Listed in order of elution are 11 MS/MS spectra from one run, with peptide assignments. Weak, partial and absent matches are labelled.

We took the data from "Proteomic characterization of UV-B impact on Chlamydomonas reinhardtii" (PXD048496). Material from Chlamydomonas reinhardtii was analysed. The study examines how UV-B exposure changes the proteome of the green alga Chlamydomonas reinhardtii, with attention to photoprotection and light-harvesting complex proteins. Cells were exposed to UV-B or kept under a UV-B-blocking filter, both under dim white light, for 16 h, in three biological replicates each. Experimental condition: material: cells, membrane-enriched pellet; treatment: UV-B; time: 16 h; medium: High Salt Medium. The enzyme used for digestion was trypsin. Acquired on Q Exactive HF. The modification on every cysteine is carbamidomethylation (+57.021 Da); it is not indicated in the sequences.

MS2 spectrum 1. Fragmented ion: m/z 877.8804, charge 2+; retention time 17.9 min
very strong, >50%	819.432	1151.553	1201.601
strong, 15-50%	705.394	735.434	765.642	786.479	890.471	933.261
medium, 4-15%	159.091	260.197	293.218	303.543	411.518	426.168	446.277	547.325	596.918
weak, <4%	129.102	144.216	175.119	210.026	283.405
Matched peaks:
| m/z | ion |
|---|---|
| 260.20 | y2 |
| 446.28 | y3 |
| 547.33 | y4 |
| 705.39 | y6 |
| 819.43 | y8 |
| 890.47 | y9 |
| 1151.55 | y12 |
| 129.10 | y1-H2O |
| 1201.60 | y14-CH4SO |
| 159.09 | immonium W |
Proposed peptides:
1. GGGGGGM[Oxidation]GGGGM[Oxidation]AGGGTTWLK | 90%
Molecular formula: C70H111N23O26S2 | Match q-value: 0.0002 | Protein's organism: Chlamydomonas reinhardtii

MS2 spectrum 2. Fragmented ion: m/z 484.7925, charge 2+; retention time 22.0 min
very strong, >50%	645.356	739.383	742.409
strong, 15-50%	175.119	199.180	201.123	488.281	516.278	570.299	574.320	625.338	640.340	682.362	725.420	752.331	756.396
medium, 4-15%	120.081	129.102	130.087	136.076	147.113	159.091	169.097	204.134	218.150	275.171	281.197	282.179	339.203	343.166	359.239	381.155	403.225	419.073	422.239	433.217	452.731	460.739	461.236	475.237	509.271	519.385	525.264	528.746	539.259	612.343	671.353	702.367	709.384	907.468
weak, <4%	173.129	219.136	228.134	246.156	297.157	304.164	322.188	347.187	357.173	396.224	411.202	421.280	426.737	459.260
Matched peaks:
| m/z | ion |
|---|---|
| 147.11 | y1 |
| 218.15 | y2 |
| 461.24 | y4 |
| 574.32 | y5 |
| 645.36 | y6 |
| 742.41 | y7 |
| 129.10 | y1-H2O |
| 130.09 | y1-NH3 |
| 201.12 | y2-NH3 |
| 199.18 | a2 |
| 282.18 | internal IPA |
| 396.22 | internal PALN |
| 525.26 | internal PALNE |
Proposed peptides:
1. LIPALNEAK | 99%
Molecular formula: C44H77N11O13 | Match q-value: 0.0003 | Protein's organism: Chlamydomonas reinhardtii
Apparently also in the isolation window: FNSISFAGK/2 at m/z 485.75, with y2 204.13, y3 275.17, y4 422.24, y5 509.27, y7 709.38

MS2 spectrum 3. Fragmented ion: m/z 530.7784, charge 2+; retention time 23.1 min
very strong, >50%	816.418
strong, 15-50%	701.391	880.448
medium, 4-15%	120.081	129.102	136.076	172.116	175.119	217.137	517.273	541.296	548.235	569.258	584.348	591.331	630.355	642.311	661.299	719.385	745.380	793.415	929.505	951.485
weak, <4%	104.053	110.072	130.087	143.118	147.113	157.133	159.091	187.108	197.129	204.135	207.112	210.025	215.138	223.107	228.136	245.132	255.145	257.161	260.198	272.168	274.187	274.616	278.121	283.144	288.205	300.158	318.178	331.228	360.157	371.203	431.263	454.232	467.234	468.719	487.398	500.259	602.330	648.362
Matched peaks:
| m/z | ion |
|---|---|
| 175.12 | y1 |
| 274.19 | y2 |
| 517.27 | y4 |
| 630.36 | y5 |
| 701.39 | y6 |
| 816.42 | y7 |
| 929.51 | y8 |
| 245.13 | b2 |
| 360.16 | b3 |
| 257.16 | y2-NH3 |
| 217.14 | a2 |
| 228.14 | internal IN |
| 104.05 | immonium M |
Proposed peptides:
1. MIDAINEVR | 99%
Molecular formula: C44H77N13O15S | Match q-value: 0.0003 | Protein's organism: Chlamydomonas reinhardtii

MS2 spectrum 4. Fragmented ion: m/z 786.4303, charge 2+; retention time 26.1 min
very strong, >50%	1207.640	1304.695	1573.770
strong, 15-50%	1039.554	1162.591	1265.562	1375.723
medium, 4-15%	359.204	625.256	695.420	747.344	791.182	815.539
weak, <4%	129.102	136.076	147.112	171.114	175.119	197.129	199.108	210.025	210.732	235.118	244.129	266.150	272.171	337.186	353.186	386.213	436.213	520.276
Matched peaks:
| m/z | ion |
|---|---|
| 175.12 | y1 |
| 272.17 | y2 |
| 1039.55 | y11 |
| 520.28 | y11^2+ |
| 1207.64 | y13 |
| 1304.70 | y14 |
| 1375.72 | y15 |
| 197.13 | b2 |
| 171.11 | internal GI |
| 266.15 | internal PAP |
| 337.19 | internal APPA |
Proposed peptides:
1. VPAPPAPAAAEASGIPR | 90%
Molecular formula: C70H114N20O21 | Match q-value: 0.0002

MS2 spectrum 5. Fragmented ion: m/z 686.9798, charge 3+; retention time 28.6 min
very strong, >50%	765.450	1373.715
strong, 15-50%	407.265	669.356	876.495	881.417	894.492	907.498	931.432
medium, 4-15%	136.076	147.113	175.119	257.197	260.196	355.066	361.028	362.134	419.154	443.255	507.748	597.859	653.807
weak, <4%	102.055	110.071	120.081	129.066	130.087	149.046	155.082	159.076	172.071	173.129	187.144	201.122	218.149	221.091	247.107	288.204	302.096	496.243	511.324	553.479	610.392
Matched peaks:
| m/z | ion |
|---|---|
| 147.11 | y1 |
| 260.20 | y2 |
| 407.27 | y3 |
| 765.45 | y7 |
| 894.49 | y8 |
| 130.09 | y1-NH3 |
| 362.13 | b3-H2O |
| 419.15 | b4-H2O |
| 102.06 | a1 |
| 129.07 | internal GA |
| 159.08 | internal GT |
| 172.07 | internal GN |
| 173.13 | internal TV-CO |
| 201.12 | internal TV |
| 221.09 | internal YG |
| 302.10 | internal GDE |
| 120.08 | immonium F |
| 136.08 | immonium Y |
Proposed peptides:
1. ESYGAAGNGGGDEEGTTVFIK | 90%
Molecular formula: C87H131N23O35 | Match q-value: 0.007 | Protein's organism: Chlamydomonas reinhardtii

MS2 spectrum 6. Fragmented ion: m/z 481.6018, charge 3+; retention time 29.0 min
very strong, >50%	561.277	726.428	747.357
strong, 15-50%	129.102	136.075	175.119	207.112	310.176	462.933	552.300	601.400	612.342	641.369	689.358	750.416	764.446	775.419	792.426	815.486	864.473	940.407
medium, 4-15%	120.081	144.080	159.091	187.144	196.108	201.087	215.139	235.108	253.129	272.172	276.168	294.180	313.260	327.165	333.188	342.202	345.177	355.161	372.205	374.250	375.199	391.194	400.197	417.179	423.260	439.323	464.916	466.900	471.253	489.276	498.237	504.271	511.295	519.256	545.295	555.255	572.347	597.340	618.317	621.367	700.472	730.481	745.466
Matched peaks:
| m/z | ion |
|---|---|
| 175.12 | y1 |
| 276.17 | y2 |
| 391.19 | y3 |
| 504.27 | y4 |
| 618.32 | y5 |
| 689.36 | y6 |
| 345.18 | y6^2+ |
| 471.25 | b4 |
| 641.37 | b6 |
| 355.16 | b3-NH3 |
Proposed peptides:
1. KENVIGLANLDTR | 90%
Molecular formula: C61H107N19O21 | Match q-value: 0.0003 | Protein's organism: Chlamydomonas reinhardtii

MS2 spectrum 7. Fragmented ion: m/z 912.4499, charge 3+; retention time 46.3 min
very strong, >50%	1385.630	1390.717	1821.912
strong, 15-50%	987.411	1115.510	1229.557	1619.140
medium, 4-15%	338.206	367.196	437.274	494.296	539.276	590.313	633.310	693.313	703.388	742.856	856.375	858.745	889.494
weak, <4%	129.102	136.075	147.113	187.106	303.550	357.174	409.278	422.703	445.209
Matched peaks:
| m/z | ion |
|---|---|
| 147.11 | y1 |
| 590.31 | y6 |
| 703.39 | y7 |
| 889.49 | y9 |
| 1390.72 | y14 |
| 445.21 | b8^2+ |
| 129.10 | y1-H2O |
Proposed peptides:
1. LRGESM[Oxidation]QAAADAQPSSMVSVIGLDSAK | 60%

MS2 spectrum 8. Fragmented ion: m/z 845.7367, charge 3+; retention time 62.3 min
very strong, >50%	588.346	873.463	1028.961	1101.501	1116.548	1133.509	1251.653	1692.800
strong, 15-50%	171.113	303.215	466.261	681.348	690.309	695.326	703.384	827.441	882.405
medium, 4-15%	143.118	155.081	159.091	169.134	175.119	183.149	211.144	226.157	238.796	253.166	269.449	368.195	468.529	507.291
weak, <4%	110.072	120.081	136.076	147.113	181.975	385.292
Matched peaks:
| m/z | ion |
|---|---|
| 175.12 | y1 |
| 303.22 | y2 |
| 588.35 | y5 |
| 703.38 | y6 |
| 873.46 | y8 |
| 1133.51 | y20^2+ |
| 171.11 | b2 |
| 1116.55 | y10-CH4SO |
| 143.12 | a2 |
| 159.09 | immonium W |
Proposed peptides:
1. GLVPLSNTNGESWCM[Oxidation]GLDGLDKR | 90%
Molecular formula: C106H171N31O37S2 | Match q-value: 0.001 | Protein's organism: Chlamydomonas reinhardtii

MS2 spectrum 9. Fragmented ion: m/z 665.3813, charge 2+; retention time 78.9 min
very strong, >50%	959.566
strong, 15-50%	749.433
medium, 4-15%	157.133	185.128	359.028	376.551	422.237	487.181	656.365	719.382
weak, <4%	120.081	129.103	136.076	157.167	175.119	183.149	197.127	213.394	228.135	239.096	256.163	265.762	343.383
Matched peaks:
| m/z | ion |
|---|---|
| 175.12 | y1 |
| 749.43 | y6 |
| 959.57 | y8 |
| 185.13 | b2 |
| 256.16 | b3 |
| 157.13 | a2 |
| 656.37 | precursor-H2O^2+ |
| 228.14 | internal LN |
| 120.08 | immonium F |
Proposed peptides:
1. ALADPILNFSLR | 90%
Molecular formula: C61H100N16O17 | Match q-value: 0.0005 | Protein's organism: Chlamydomonas reinhardtii

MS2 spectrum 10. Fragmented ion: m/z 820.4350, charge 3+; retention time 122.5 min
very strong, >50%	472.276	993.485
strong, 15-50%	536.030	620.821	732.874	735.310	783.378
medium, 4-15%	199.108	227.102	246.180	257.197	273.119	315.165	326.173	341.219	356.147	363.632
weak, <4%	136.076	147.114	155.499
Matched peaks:
| m/z | ion |
|---|---|
| 147.11 | y1 |
| 246.18 | y2 |
| 472.28 | y4 |
| 993.49 | y8 |
| 199.11 | b2 |
| 620.82 | b11^2+ |
| 227.10 | internal PE |
| 315.17 | internal LSN |
| 326.17 | internal PEV |
| 341.22 | internal NLI |
| 356.15 | internal PEE |
| 136.08 | immonium Y |
Proposed peptides:
1. TPEELSNLIKDLIEQYTPEVK | 90%
Molecular formula: C110H179N25O38 | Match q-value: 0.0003 | Protein's organism: Chlamydomonas reinhardtii

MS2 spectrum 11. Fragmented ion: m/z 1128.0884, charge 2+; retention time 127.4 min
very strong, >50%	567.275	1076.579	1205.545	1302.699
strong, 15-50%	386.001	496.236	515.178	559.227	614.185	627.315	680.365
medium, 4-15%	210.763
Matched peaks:
| m/z | ion |
|---|---|
| 1076.58 | y10 |
| 496.24 | b5 |
| 567.28 | b6 |
| 680.37 | b7 |
Proposed peptides:
1. [Gln->pyro-Glu]-QDLVGALAADEIASTLDLTSIR | 60%